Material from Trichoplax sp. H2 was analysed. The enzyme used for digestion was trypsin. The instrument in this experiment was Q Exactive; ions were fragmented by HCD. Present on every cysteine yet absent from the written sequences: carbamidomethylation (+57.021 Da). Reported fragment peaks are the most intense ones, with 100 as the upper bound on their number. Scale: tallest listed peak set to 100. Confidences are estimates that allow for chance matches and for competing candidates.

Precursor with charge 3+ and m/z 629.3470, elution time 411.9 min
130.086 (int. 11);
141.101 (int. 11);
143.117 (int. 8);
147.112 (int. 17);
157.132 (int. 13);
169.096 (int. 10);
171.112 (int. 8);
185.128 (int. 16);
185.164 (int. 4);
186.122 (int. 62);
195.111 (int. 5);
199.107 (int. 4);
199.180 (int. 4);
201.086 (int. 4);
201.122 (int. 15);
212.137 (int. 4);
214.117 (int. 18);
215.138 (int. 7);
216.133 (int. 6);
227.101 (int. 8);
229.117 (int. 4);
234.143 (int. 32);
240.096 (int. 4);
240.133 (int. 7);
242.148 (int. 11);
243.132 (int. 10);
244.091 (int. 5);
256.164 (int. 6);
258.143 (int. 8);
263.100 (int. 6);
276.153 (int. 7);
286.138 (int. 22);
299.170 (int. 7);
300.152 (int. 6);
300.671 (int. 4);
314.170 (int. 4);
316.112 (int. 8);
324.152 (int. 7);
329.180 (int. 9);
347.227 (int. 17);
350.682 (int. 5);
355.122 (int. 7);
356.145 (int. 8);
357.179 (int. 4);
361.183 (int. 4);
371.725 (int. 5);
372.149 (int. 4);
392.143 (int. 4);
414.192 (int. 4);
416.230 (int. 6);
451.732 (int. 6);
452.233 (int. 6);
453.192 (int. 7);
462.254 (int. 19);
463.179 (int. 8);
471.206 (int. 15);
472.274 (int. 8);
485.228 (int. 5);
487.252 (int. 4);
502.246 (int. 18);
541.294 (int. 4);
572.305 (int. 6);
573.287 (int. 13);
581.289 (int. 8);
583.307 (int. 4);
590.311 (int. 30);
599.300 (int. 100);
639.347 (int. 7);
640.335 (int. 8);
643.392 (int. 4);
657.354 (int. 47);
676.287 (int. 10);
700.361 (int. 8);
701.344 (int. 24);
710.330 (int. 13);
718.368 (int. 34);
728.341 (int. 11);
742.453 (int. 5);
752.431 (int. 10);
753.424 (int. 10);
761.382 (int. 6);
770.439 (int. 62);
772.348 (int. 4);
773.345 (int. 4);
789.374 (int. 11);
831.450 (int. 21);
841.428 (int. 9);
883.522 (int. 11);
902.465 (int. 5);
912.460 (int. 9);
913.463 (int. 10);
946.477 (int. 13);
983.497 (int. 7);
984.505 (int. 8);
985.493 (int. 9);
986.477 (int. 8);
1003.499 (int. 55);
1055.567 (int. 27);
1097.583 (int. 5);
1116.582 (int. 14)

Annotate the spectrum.
147.11: y1
234.14: y2
347.23: y3
462.25: y4
590.31: y5
718.37: y6
831.45: y7
416.23: y7(2+)
946.48: y8
1003.50: y9
1116.58: y10
472.27: b4
300.67: b5(2+)
657.35: b6
329.18: b6(2+)
770.44: b7
883.52: b8
1055.57: b10
130.09: y1-17
216.13: y2-18
572.31: y5-18
573.29: y5-17
700.36: y6-18
701.34: y6-17
350.68: y6-18(2+)
985.49: y9-18
986.48: y9-17
212.14: b2-18
583.31: b5-17
639.35: b6-18
752.43: b7-18
143.12: internal GL-28
171.11: internal GL
201.12: internal LS
215.14: internal EL-28
229.12: internal DL
242.15: internal LQ
243.13: internal EL
244.09: internal QD
286.14: internal LGD
299.17: internal LQG
372.15: internal QQD

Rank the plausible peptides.
KTELQGLLGDLQQDLSK
Posterior probability: 99%
Probably co-isolated: NVFDEAILAALEPPEEK [z=3] - b2 214.12, y2 276.15, b3 361.18, y4 502.25, y5 599.30, b6 676.29, y6 728.34, b7 789.37, y7 841.43, y8 912.46, y9 983.50